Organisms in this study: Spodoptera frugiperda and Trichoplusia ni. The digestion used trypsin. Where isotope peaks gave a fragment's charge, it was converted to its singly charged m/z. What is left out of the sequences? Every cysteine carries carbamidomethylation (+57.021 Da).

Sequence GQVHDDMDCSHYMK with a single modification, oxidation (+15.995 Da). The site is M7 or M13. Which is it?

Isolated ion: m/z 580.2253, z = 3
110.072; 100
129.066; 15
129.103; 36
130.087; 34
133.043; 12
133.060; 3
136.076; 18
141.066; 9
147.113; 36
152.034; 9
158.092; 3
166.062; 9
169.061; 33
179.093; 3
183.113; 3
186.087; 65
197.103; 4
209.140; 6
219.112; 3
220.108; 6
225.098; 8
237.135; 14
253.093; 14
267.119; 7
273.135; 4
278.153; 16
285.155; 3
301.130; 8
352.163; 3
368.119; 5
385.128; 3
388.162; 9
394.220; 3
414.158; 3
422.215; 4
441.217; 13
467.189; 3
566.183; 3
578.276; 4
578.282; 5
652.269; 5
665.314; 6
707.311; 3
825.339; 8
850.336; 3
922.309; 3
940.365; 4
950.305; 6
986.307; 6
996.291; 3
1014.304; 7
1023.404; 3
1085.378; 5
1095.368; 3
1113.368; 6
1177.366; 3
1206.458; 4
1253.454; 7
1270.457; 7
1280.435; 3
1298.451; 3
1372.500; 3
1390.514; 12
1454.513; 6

Ion evidence (y2 at 278.153, y3 at 441.217 and y6 at 825.339) fits M7, not M13. M7 bears the modification, and the peptide is GQVHDDM(+15.99)DCSHYMK.

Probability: 99%
Fragment assignments: 110.072 is imm. H, 129.103 is y1-18, 130.087 is y1-17, 133.043 is imm. C(cam), 136.076 is imm. Y, 147.113 is y1, 158.092 is a2, 169.061 is b2-17, 186.087 is b2, 197.103 is internal-SH-28, 209.140 is internal-VH-28, 225.098 is internal-SH, 237.135 is internal-VH, 253.093 is internal-HD, 273.135 is internal-HY-28, 278.153 is y2, 285.155 is b3, 301.130 is internal-HY, 352.163 is internal-VHD, 368.119 is internal-HDD, 385.128 is internal-CSH, 388.162 is internal-SHY, 394.220 is a4, 422.215 is b4, 441.217 is y3, 467.189 is internal-VHDD, 578.276 is y4, 652.269 is b6, 665.314 is y5, 825.339 is y6, 850.336 is b8-64, 940.365 is y7, 1023.404 is y8-64, 1253.454 is y10-64, 1270.457 is a11, 1280.435 is b11-18, 1298.451 is b11, 1390.514 is y11-64, 1454.513 is y11